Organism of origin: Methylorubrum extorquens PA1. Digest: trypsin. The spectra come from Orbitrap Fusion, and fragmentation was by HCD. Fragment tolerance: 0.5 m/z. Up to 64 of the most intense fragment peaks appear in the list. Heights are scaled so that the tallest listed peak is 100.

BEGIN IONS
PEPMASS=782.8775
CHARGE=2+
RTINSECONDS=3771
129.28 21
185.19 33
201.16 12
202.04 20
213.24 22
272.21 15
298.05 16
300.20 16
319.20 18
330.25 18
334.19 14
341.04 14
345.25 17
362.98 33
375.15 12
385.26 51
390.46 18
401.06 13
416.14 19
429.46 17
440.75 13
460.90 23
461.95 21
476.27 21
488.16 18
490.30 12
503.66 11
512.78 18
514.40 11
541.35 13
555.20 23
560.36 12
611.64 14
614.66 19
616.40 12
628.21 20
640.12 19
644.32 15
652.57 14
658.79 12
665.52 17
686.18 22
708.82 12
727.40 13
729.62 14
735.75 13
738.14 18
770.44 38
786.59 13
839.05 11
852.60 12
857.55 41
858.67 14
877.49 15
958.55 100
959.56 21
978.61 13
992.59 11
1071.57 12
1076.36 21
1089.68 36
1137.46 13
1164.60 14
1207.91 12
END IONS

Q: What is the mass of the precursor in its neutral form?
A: It comes to 1563.740 Da, via (m/z − 1.00728) × 2.

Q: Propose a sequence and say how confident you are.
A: SDC[+57.0215]LMTSPLVAASGR
Probability: 99%

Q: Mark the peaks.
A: y3+ = 319.20, y4+ = 390.46, y6+ = 560.36, y8+ = 770.44, y9+ = 857.55, y9++ = 429.46, y10+ = 958.55, y11+ = 1089.68, b3+ = 362.98, b4+ = 476.27, y11-H2O+ = 1071.57, b2-H2O+ = 185.19, b3-H2O+ = 345.25, y9+ 13C = 858.67, y10+ 13C = 959.56

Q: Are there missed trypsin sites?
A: Missed cleavages: none.

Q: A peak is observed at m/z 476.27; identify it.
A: Ion: b4+. m/z: 476.27. Corresponds to the first 4 residues (SDCL), charge 1+.